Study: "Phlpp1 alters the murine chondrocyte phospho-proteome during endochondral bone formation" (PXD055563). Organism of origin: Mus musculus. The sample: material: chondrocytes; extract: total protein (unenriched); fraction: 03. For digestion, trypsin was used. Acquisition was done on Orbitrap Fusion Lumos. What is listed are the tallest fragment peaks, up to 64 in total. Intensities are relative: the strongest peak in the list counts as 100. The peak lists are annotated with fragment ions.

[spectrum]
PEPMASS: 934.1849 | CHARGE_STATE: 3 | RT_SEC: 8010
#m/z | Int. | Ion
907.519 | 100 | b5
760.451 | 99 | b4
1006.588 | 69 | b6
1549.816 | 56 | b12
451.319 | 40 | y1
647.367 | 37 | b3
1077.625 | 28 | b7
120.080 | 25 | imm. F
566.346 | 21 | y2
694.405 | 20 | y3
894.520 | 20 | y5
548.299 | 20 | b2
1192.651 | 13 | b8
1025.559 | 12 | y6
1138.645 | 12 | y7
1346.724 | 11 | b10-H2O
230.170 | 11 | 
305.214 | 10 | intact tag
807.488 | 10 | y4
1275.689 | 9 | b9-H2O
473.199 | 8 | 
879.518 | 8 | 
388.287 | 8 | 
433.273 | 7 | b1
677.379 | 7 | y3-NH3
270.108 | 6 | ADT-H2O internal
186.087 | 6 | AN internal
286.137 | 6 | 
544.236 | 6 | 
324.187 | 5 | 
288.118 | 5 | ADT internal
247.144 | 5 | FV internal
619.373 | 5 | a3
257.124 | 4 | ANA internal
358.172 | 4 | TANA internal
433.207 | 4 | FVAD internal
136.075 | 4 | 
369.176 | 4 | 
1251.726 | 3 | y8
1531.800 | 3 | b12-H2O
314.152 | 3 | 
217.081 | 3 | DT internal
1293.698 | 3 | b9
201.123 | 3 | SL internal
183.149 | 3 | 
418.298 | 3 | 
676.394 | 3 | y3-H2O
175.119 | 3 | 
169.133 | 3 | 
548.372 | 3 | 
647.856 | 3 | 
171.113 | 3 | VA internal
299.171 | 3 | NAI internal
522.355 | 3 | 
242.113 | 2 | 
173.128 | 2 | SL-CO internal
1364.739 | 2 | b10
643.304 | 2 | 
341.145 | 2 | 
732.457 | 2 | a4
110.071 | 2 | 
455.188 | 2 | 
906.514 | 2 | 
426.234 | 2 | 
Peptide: (+304.21)-QDVIFVADTANAILMSLQDK(+304.21) (0.99)
Modified residues: a TMTpro tag on the N-terminus and a TMTpro tag on K20; Calculated monoisotopic mass: 2799.5338 Da; Error: -0.3 ppm; Matched intensity: 88%; Cleavages seen: 18 of 19; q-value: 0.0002; Protein match: HEAT repeat-containing protein 6 (Heatr6, Q6P1G0); Residues: 852-871; Taxon: Mus musculus; Measured neutral mass: 2799.533 Da; Order not shown by the fragments: N11-A12